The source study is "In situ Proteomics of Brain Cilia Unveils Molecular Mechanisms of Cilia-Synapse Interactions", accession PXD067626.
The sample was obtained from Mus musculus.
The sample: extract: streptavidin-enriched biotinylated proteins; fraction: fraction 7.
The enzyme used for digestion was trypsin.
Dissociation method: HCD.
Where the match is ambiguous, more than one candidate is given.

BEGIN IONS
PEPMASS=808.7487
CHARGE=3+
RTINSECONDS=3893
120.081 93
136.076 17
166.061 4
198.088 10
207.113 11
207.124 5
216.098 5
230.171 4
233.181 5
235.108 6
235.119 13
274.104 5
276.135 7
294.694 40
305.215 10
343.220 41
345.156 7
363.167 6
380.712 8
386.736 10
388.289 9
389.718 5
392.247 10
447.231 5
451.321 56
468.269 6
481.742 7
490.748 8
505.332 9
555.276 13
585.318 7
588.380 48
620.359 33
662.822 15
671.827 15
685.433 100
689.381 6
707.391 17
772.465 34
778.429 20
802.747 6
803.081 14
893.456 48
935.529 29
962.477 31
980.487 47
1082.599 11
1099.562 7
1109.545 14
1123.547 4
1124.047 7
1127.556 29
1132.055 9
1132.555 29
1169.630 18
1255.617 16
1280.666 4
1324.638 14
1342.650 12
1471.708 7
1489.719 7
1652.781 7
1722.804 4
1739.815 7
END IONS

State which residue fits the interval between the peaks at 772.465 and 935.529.
The match is tyrosine (Y): gap 163.064, residue mass 163.063.

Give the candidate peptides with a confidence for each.
[+304.2071]-SLDSADSFQSFYSPHK[+304.2071] [99%]

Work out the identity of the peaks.
- 120.08: imm F
- 136.08: imm Y
- 198.09: internal QS-H2O
- 207.11: internal SF-CO
- 207.12: internal PH-CO
- 216.10: internal QS
- 235.11: internal SF
- 235.12: internal PH
- 274.10: internal DSA
- 276.14: internal FQ
- 294.69: y2 2+
- 305.22: cleaved tag
- 343.22: y3 2+
- 345.16: internal SFQ-H2O
- 363.17: internal SFQ
- 386.74: y4 2+
- 392.25: b1
- 451.32: y1
- 468.27: y5 2+
- 505.33: b2
- 585.32: y7 2+
- 588.38: y2
- 620.36: b3
- 685.43: y3
- 689.38: b4-H2O
- 707.39: b4
- 772.47: y4
- 778.43: b5
- 802.75: parent-H2O 3+
- 803.08: parent-NH3 3+
- 893.46: b6
- 935.53: y5
- 962.48: b7-H2O
- 980.49: b7
- 1082.60: y6
- 1099.56: a8
- 1109.55: b8-H2O
- 1127.56: b8
- 1169.63: y7
- 1255.62: b9
- 1280.67: y8-NH3
- 1324.64: b10-H2O
- 1342.65: b10
- 1471.71: b11-H2O
- 1489.72: b11
- 1652.78: b12
- 1739.82: b13

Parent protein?
Syntaxin-binding protein 1 (Stxbp1, O08599), residues 146 to 161.

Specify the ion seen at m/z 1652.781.
Peak m/z 1652.781 -> b12: the first 12 residues (SLDSADSFQSFY), charge 1+.

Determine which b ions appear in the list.
b1, b2, b3, b4, b5, b6, b7, b8, b9, b10, b11, b12 and b13.